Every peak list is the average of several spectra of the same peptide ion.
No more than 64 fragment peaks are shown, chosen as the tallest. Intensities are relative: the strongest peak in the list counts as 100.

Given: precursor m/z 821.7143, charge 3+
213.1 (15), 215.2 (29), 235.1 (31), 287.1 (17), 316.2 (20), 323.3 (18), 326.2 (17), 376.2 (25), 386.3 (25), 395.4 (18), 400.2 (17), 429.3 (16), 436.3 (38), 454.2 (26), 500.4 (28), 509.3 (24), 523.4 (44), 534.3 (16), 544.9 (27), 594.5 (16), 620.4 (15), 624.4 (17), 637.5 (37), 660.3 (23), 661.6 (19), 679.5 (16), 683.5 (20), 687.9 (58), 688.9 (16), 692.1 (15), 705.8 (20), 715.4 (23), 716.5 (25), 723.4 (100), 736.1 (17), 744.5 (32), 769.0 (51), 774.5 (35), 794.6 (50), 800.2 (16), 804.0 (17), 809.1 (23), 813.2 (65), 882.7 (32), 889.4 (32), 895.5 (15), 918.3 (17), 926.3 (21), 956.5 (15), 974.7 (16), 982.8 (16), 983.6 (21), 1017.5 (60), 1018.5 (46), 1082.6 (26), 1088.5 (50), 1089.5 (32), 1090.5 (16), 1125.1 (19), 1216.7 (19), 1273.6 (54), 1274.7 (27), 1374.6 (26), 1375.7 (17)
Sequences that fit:
1. VDGNLNSFELTGQAGADNHFNSR (0.99)
Modified residues: none
Monoisotopic mass: 2462.1211 Da
From protein: Intermembrane phospholipid transporter YhdP (yhdP, P46474)
Protein's organism: Escherichia coli
Matched peaks: 215.2 b2, 376.2 y3, 386.3 b4, 509.3 y9 2+, 523.4 y4, 544.9 y10 2+, 624.4 b12 2+, 637.5 y12 2+, 660.3 y5, 679.5 b13-H2O 2+ or y13-NH3 2+, 687.9 y13 2+, 744.5 y14 2+, 774.5 y6, 809.1 y15 2+, 882.7 y16 2+, 889.4 y7, 926.3 y17 2+, 1017.5 y9, 1018.5 y9 M+1, 1088.5 y10, 1125.1 y21 2+, 1216.7 y11, 1273.6 y12, 1274.7 y12 M+1, 1374.6 y13

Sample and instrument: Biological source: Escherichia coli. The fragmentation method was HCD. Expect fragment mass errors of up to 0.5 m/z.